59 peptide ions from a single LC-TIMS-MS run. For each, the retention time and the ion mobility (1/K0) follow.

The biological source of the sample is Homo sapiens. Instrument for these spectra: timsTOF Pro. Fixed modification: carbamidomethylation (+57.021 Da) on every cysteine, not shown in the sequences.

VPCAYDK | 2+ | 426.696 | 17.0 min | 0.772
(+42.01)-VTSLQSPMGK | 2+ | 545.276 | 29.4 min | 0.877
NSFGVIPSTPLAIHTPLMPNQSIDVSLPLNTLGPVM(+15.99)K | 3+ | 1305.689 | 103.2 min | 1.198
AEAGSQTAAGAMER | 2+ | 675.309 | 22.7 min | 0.933
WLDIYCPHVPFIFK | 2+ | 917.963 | 92.4 min | 1.154
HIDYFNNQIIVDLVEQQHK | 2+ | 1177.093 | 78.6 min | 1.289
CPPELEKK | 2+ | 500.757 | 12.1 min | 0.838
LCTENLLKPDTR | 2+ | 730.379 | 41.1 min | 1.037
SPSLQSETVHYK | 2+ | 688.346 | 29.3 min | 0.988
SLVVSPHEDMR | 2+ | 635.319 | 32.9 min | 0.962
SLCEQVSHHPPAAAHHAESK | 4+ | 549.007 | 17.6 min | 0.865
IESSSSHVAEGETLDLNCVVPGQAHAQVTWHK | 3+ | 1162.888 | 57.5 min | 1.137
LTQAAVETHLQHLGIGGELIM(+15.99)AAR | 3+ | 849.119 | 67.7 min | 1.042
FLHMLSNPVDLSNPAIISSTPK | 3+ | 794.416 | 78.7 min | 0.977
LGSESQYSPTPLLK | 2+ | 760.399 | 52.4 min | 1.025
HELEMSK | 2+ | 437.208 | 7.9 min | 0.811
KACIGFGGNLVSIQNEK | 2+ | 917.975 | 53.1 min | 1.122
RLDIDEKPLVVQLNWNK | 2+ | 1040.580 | 66.8 min | 1.222
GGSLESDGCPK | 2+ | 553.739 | 17.4 min | 0.864
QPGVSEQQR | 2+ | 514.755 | 11.0 min | 0.841
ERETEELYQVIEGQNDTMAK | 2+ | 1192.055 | 62.1 min | 1.259
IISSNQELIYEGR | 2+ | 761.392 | 47.5 min | 1.023
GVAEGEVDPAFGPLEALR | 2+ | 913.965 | 81.1 min | 1.132
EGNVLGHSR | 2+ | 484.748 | 7.5 min | 0.820
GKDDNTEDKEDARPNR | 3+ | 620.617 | 0.1 min | 0.841
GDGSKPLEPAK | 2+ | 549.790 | 9.2 min | 0.875
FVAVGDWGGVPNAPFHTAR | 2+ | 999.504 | 68.9 min | 1.214
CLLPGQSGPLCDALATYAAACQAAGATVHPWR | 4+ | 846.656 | 97.7 min | 1.060
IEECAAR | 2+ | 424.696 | 9.1 min | 0.776
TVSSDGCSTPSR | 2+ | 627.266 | 15.2 min | 0.893
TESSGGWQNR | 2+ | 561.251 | 15.6 min | 0.865
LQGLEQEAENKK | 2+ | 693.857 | 23.7 min | 1.029
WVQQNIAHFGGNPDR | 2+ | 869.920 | 43.3 min | 1.120
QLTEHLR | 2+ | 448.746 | 17.4 min | 0.803
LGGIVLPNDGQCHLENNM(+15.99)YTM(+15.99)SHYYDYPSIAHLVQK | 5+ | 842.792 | 71.2 min | 1.028
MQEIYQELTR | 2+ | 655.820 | 51.6 min | 0.975
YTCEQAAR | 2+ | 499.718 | 9.1 min | 0.832
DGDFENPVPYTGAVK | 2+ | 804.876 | 57.5 min | 1.045
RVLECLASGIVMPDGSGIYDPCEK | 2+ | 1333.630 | 75.3 min | 1.321
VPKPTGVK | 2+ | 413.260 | 11.1 min | 0.773
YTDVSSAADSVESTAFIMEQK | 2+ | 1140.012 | 74.3 min | 1.264
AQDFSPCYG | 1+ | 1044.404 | 42.2 min | 1.141
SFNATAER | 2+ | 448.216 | 33.9 min | 0.792
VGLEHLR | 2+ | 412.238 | 24.2 min | 0.788
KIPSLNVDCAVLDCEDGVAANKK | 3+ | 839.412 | 57.1 min | 1.047
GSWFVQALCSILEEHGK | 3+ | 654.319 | 100.6 min | 0.886
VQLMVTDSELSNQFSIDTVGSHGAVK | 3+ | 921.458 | 74.7 min | 1.141
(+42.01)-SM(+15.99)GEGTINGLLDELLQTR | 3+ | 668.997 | 84.6 min | 0.845
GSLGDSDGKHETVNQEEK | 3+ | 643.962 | 16.8 min | 0.881
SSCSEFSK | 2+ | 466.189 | 8.5 min | 0.809
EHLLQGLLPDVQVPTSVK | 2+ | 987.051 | 80.3 min | 1.176
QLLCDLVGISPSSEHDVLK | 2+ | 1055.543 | 72.9 min | 1.219
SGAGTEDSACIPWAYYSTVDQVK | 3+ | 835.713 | 76.1 min | 1.050
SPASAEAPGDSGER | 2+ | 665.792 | 18.8 min | 0.929
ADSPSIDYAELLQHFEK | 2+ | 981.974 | 80.3 min | 1.240
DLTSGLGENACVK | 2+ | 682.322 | 46.3 min | 0.990
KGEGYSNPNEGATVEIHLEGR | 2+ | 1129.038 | 41.2 min | 1.211
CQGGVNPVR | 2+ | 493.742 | 17.4 min | 0.843
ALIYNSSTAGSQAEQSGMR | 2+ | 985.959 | 41.1 min | 1.133